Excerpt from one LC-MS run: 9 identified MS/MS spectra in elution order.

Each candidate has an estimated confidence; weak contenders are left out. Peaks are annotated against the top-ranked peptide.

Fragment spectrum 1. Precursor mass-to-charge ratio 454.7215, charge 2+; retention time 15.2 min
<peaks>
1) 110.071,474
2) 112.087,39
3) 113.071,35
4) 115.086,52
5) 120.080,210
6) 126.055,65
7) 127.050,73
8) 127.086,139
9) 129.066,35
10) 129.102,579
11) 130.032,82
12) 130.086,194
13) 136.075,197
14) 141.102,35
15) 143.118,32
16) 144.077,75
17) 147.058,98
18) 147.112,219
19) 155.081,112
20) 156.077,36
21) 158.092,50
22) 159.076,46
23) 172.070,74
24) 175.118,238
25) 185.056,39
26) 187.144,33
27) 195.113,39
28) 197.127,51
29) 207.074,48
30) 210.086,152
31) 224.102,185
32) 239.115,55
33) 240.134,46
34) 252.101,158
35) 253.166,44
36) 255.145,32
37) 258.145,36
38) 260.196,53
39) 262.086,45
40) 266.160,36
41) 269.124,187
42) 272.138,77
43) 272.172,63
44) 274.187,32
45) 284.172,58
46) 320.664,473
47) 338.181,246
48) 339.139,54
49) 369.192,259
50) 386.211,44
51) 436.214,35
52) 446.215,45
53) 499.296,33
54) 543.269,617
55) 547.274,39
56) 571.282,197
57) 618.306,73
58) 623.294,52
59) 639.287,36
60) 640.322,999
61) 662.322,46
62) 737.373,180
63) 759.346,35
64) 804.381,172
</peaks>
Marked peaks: y1 at 175.118; y2 at 272.172; y3 at 446.215; y4 at 543.269; y4++ at 272.138; y5 at 640.322; y5++ at 320.664; y6 at 737.373; y6++ at 369.192; b2 at 172.070; b3 at 269.124; y1-NH3 at 158.092; y2-NH3 at 255.145; y5-NH3 at 623.294; a2 at 144.077; int(GP-CO) at 127.086; int(GP) at 155.081; int(PP) at 195.113; imm R-NH3 at 112.087
Peptide: NGPPPC[+71.0371]PR, probability 0.90
Organism: Homo sapiens
Measured neutral mass: 907.428 Da

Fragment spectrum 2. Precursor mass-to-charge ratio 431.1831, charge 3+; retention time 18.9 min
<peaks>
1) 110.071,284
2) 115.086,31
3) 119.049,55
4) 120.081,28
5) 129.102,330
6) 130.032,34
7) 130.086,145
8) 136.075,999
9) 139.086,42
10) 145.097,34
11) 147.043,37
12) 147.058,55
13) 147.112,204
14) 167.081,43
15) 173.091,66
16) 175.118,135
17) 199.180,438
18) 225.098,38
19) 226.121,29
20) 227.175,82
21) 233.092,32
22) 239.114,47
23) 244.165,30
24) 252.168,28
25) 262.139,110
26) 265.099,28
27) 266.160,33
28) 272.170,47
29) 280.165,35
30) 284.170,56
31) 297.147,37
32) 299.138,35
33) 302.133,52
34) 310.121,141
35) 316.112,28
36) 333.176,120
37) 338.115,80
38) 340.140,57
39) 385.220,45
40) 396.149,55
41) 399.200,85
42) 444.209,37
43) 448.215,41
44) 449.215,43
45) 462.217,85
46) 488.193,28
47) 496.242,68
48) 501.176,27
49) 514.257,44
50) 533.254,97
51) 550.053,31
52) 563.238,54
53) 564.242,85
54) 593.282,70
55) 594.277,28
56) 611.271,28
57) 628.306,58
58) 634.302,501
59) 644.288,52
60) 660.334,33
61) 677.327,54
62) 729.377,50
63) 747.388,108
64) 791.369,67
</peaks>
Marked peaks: y1 at 147.112; y2 at 284.170; y3 at 385.220; y4 at 514.257; y5 at 628.306; y6 at 791.369; b2 at 338.115; b3 at 501.176; y1-H2O at 129.102; y1-NH3 at 130.086; y2-H2O at 266.160; y4-H2O at 496.242; y5-NH3 at 611.271; a2 at 310.121; imm H at 110.071; imm Y at 136.075
Peptide: YC[+71.0371]YYNETHK, probability 0.90
Organism: Homo sapiens
Measured neutral mass: 1290.527 Da
Probably co-isolated: LLTAEADK, 2+, precursor 430.74. Ions: b2 at 227.175; y2 at 262.139; y3 at 333.176; y4 at 462.217; y5 at 533.254; y6 at 634.302; y7 at 747.388

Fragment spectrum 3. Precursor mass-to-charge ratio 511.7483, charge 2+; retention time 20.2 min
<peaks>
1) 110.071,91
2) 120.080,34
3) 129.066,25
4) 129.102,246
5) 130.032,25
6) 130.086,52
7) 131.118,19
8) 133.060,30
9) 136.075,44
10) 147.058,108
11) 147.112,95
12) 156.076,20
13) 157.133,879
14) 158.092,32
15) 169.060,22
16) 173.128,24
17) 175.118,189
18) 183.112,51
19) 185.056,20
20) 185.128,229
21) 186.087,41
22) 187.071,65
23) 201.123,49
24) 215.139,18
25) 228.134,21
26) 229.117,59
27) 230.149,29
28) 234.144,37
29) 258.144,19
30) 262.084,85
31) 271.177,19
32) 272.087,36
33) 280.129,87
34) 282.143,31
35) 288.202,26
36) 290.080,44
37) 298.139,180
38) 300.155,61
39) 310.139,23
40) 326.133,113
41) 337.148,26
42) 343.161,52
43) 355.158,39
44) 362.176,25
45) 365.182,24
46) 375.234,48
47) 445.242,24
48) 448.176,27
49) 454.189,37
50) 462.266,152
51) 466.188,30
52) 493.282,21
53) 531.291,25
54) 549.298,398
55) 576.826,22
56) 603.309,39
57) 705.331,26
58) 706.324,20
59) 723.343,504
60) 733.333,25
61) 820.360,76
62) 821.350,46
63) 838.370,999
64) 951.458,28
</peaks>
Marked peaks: y1 at 175.118; y2 at 288.202; y3 at 375.234; y4 at 462.266; y5 at 549.298; y6 at 723.343; y6++ at 362.176; y7 at 838.370; y8 at 951.458; b2 at 185.128; b3 at 300.155; y1-NH3 at 158.092; y2-NH3 at 271.177; y4-NH3 at 445.242; y5-H2O at 531.291; y6-H2O at 705.331; y7-H2O at 820.360; y7-NH3 at 821.350; b3-H2O at 282.143; a2 at 157.133; int(SI-CO) at 173.128; int(SI-H2O) at 183.112; int(SI) at 201.123; int(LD) at 229.117; int(C[+71.0371]S) at 262.084; int(DC[+71.0371]) at 290.080
Peptide: ALDC[+71.0371]SSSIR, probability 0.90
Organism: Homo sapiens
Measured neutral mass: 1021.482 Da

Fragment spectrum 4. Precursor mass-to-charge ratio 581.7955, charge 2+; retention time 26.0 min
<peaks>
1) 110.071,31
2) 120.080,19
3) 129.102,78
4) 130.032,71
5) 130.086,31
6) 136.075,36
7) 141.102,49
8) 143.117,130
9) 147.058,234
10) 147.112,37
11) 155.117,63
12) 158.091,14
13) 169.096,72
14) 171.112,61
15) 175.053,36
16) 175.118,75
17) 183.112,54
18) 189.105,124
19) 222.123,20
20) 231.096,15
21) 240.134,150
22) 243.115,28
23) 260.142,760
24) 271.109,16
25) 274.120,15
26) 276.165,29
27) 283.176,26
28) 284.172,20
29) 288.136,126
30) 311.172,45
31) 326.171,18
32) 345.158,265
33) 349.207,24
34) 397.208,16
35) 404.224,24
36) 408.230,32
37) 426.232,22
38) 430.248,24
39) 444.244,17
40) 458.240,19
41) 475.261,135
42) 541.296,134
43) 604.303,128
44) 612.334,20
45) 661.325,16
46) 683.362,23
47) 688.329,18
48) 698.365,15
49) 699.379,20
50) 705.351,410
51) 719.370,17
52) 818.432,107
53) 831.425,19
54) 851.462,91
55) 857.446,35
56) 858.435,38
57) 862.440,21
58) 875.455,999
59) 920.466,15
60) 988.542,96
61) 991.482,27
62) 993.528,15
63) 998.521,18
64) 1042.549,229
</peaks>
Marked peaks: y1 at 175.118; y2 at 276.165; y3 at 404.224; y4 at 475.261; y5 at 604.303; y6 at 705.351; y7 at 818.432; y8 at 875.455; y9 at 988.542; b2 at 288.136; b3 at 345.158; b4 at 458.240; b6 at 688.329; y1-NH3 at 158.091; y8-H2O at 857.446; y8-NH3 at 858.435; a1 at 147.058; a2 at 260.142; a4 at 430.248; int(LG-CO) at 143.117; int(LG) at 171.112; int(TE) at 231.096
Peptide: C[+71.0371]LGLTEAQTR, probability 0.90
Organism: Homo sapiens
Measured neutral mass: 1161.576 Da

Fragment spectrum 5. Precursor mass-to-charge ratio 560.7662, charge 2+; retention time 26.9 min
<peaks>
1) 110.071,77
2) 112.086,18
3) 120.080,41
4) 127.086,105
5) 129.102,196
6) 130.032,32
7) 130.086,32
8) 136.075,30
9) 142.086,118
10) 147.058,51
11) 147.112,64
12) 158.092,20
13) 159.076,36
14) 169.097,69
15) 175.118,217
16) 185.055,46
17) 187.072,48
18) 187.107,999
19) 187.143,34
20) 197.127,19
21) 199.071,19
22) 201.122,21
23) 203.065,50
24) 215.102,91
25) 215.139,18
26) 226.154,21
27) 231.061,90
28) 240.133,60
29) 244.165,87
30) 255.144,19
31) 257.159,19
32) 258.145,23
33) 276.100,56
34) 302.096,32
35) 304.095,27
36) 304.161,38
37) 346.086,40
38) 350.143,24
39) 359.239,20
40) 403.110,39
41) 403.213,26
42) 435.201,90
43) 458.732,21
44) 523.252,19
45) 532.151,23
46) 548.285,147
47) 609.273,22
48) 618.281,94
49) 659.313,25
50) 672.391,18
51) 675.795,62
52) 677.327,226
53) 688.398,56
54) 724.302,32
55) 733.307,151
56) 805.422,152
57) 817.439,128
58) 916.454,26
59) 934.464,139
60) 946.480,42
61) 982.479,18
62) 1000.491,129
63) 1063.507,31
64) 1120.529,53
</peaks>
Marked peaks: y1 at 175.118; y3 at 359.239; y6 at 688.398; y7 at 817.439; y8 at 946.480; b2 at 304.095; y1-NH3 at 158.092; a1 at 147.058; a2 at 276.100; imm R-NH3 at 112.086
Peptide: C[+71.0371]EEESLLAR, probability 0.85 or something unlisted, probability 0.15
Organism: Homo sapiens
Measured neutral mass: 1119.518 Da
Probably co-isolated: DVDDDGEEKELMER, 3+, precursor 560.57. Ions: b2 at 215.102; y2 at 304.161; y3 at 435.201; y4 at 548.285; y5 at 677.327; y6 at 805.422; y7 at 934.464; y8 at 1063.507; y9 at 1120.529

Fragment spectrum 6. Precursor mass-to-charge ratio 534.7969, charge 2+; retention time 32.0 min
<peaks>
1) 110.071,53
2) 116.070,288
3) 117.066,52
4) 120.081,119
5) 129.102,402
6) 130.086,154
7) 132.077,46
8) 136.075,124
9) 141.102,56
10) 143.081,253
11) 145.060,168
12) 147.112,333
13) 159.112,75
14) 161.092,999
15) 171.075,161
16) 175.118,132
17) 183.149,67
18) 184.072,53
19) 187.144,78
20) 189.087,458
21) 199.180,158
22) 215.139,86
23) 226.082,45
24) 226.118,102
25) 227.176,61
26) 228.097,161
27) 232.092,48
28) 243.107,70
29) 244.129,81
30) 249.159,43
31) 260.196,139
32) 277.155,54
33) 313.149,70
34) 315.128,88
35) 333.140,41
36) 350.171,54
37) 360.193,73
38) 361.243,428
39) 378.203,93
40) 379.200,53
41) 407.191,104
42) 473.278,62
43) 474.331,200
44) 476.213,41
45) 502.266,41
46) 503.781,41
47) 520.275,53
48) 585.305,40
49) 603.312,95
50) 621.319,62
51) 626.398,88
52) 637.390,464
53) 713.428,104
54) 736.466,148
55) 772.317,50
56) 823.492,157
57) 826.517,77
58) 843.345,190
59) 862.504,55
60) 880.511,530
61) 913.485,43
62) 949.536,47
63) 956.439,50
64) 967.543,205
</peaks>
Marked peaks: y1 at 147.112; y2 at 260.196; y3 at 361.243; y4 at 474.331; y5 at 637.390; y7 at 823.492; y8 at 880.511; y9 at 967.543; b2 at 189.087; b4 at 333.140; y1-H2O at 129.102; y1-NH3 at 130.086; y8-H2O at 862.504; y9-H2O at 949.536; b2-H2O at 171.075; b3-H2O at 228.097; b4-H2O at 315.128; a2 at 161.092; int(SG-CO) at 117.066; int(SG) at 145.060; int(IT-CO) at 187.144; int(IT) at 215.139; int(GSV-H2O) at 226.118; int(SGS) at 232.092; int(GSV) at 244.129; int(YI-CO) at 249.159; int(YI) at 277.155; int(SVY) at 350.171; int(YIT-H2O) at 360.193; int(YIT) at 378.203; int(GSVY) at 407.191; imm Y at 136.075
Peptide: TSGSVYITLK, probability 0.99
Matched intensity: 69%
Backbone bonds with an ion: 9 of 9
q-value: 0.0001
Organism: Homo sapiens
Measured neutral mass: 1067.579 Da

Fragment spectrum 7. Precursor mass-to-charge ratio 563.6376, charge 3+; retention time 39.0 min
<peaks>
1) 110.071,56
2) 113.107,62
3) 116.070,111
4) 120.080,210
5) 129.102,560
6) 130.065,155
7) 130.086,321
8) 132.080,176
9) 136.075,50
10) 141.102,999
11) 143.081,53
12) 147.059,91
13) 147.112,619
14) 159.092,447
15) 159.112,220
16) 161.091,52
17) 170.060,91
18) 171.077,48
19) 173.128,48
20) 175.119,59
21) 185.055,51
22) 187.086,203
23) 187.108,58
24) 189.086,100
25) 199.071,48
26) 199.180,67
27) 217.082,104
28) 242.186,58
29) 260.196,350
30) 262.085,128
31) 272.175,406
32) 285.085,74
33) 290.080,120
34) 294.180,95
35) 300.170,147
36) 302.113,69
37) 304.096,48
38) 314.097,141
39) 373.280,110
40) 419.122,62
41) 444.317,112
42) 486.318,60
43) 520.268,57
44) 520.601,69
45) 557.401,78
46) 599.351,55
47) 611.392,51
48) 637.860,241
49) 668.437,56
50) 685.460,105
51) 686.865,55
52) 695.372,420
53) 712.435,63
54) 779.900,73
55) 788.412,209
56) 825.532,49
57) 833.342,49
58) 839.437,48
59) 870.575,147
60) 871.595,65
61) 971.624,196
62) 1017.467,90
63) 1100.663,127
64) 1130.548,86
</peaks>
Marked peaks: y1 at 147.112; y2 at 260.196; y3 at 373.280; y4 at 444.317; y5 at 557.401; y6 at 685.460; y8 at 870.575; y9 at 971.624; y9++ at 486.318; y10 at 1100.663; y11++ at 637.860; y12++ at 695.372; y13++ at 788.412; b2 at 300.170; y1-H2O at 129.102; y1-NH3 at 130.086; y2-H2O at 242.186; y6-NH3 at 668.437; y12-NH3++ at 686.865; y13-NH3++ at 779.900; a2 at 272.175; int(DC[+71.0371]-CO) at 262.085; int(DC[+71.0371]) at 290.080; int(WD) at 302.113; int(C[+71.0371]E) at 304.096; int(DC[+71.0371]E) at 419.122; imm W at 159.092
Peptide: LWDC[+71.0371]ETGKQLALLK, probability 0.90
Organism: Homo sapiens
Measured neutral mass: 1687.891 Da

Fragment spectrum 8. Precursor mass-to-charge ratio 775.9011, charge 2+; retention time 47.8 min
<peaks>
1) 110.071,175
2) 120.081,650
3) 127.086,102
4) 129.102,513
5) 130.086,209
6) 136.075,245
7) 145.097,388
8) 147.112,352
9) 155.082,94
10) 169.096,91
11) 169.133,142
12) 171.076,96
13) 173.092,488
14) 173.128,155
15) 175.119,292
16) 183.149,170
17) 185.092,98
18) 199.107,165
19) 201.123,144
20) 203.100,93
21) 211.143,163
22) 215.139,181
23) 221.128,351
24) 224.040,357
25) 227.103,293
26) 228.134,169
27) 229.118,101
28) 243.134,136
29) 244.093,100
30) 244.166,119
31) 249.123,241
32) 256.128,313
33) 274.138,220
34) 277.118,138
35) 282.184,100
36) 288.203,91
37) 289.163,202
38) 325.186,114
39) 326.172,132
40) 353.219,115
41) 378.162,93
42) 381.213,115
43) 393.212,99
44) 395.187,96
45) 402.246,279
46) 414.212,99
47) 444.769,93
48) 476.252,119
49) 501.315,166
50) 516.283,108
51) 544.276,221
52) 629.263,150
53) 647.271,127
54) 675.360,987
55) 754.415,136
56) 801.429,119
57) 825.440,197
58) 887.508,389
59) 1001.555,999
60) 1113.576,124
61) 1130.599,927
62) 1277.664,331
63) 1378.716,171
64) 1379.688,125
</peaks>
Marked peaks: y1 at 175.119; y2 at 289.163; y3 at 402.246; y4 at 501.315; y5 at 675.360; y7 at 887.508; y8 at 1001.555; y9 at 1130.599; y10 at 1277.664; y11 at 1378.716; b2 at 173.092; b3 at 274.138; y9-NH3 at 1113.576; b2-H2O at 155.082; b3-H2O at 256.128; b6-NH3 at 647.271; a2 at 145.097; int(TF-CO) at 221.128; int(NI) at 228.134; int(EN) at 244.093; int(TF) at 249.123; int(FE) at 277.118; imm F at 120.081
Peptide: TATFENIVC[+71.0371]VLNR, probability 0.90
Organism: Homo sapiens
Measured neutral mass: 1549.788 Da

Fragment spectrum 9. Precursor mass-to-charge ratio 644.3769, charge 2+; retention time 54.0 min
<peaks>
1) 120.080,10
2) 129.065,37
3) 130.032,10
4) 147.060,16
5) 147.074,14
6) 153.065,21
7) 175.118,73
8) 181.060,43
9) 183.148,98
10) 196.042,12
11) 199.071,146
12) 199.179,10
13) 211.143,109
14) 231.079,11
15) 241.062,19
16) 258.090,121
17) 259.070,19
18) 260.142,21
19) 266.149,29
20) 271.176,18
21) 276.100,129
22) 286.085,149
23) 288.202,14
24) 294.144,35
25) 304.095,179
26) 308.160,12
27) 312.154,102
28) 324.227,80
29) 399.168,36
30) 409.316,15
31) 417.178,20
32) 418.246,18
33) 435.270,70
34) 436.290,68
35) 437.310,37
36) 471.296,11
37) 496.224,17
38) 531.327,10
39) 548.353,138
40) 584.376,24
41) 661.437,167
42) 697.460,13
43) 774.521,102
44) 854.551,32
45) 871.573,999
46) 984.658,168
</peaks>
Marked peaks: y1 at 175.118; y2 at 288.202; y3 at 435.270; y4 at 548.353; y5 at 661.437; y6 at 774.521; y7 at 871.573; y7++ at 436.290; y8 at 984.658; b2 at 304.095; b3 at 417.178; y2-NH3 at 271.176; y3-NH3 at 418.246; y4-NH3 at 531.327; y7-NH3 at 854.551; b2-H2O at 286.085; b3-H2O at 399.168; b4-H2O at 496.224; a2 at 276.100; int(LP-CO) at 183.148; int(LP) at 211.143; int(LPL) at 324.227; int(LPLI) at 437.310; int(PLIIF) at 584.376; int(PLIIFL) at 697.460; imm F at 120.080
Peptide: EC[+71.0371]LPLIIFLR, probability 0.90
Organism: Homo sapiens
Measured neutral mass: 1286.739 Da

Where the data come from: The sample was taken from Homo sapiens. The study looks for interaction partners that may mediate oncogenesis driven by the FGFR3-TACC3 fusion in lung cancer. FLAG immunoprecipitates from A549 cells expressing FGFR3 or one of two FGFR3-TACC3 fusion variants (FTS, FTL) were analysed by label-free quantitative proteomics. Sample conditions: strain: A549; material: cell lysate immunoprecipitate; genotype: FGFR3 overexpression; extract: anti-FLAG immunoprecipitation. The digestion used trypsin. Note that the data were acquired on Orbitrap Exploris 480 with HCD fragmentation.